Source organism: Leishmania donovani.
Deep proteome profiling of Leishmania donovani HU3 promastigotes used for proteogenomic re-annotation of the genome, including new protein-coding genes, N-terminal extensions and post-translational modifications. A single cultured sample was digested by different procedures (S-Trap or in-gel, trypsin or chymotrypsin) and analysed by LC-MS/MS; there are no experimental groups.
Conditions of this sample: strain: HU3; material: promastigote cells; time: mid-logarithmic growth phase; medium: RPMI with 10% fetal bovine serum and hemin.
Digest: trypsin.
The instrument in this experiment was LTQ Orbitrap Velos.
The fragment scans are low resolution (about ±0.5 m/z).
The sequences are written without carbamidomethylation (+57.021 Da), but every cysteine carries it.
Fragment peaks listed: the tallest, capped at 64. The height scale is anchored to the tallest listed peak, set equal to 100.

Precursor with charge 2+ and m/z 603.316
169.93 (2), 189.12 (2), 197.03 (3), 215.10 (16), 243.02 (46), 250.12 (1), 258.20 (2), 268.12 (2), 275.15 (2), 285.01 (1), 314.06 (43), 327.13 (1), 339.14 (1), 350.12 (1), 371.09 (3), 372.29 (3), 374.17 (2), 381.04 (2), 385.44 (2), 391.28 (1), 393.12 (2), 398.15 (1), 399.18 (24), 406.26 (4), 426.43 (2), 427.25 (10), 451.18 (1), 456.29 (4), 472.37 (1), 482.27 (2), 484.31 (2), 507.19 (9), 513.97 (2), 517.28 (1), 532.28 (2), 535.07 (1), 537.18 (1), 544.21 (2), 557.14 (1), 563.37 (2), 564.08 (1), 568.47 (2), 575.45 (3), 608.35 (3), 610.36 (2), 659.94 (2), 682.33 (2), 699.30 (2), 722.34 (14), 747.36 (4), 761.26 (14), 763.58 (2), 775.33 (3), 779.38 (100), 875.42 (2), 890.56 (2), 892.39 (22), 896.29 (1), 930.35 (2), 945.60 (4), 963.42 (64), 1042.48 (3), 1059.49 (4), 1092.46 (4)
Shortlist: {"IEAIGNTTMQK": "very high"}
Modified residues: none
Elemental formula: C50H88N14O18S
Monoisotopic mass: 1204.6122 Da
Share of listed intensity explained: 82%
Bond coverage: 9 of 10
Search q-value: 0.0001
Organism: Leishmania donovani
Measured neutral mass: 1204.617 Da
Stretches of unproven order: M9-Q10
Ion assignments:
169.93 2 ?
189.12 2 ?
197.03 3 ?
215.10 16 a2
243.02 46 b2
250.12 1 ?
258.20 2 ?
268.12 2 ?
275.15 2 ?
285.01 1 ?
314.06 43 b3
327.13 1 ?
339.14 1 ?
350.12 1 ?
371.09 3 ?
372.29 3 ?
374.17 2 ?
381.04 2 ?
385.44 2 ?
391.28 1 ?
393.12 2 ?
398.15 1 ?
399.18 24 a4
406.26 4 y3
426.43 2 ?
427.25 10 b4
451.18 1 ?
456.29 4 a5
472.37 1 ?
482.27 2 y9^2+
484.31 2 ?
507.19 9 y4
513.97 2 ?
517.28 1 ?
532.28 2 ?
535.07 1 ?
537.18 1 ?
544.21 2 ?
557.14 1 ?
563.37 2 ?
564.08 1 ?
568.47 2 ?
575.45 3 ?
608.35 3 y5
610.36 2 ?
659.94 2 ?
682.33 2 b7-17
699.30 2 ?
722.34 14 y6
747.36 4 ?
761.26 14 y7-18
763.58 2 ?
775.33 3 ?
779.38 100 y7
875.42 2 ?
890.56 2 ?
892.39 22 y8
896.29 1 ?
930.35 2 ?
945.60 4 ?
963.42 64 y9
1042.48 3 b10-17
1059.49 4 b10
1092.46 4 y10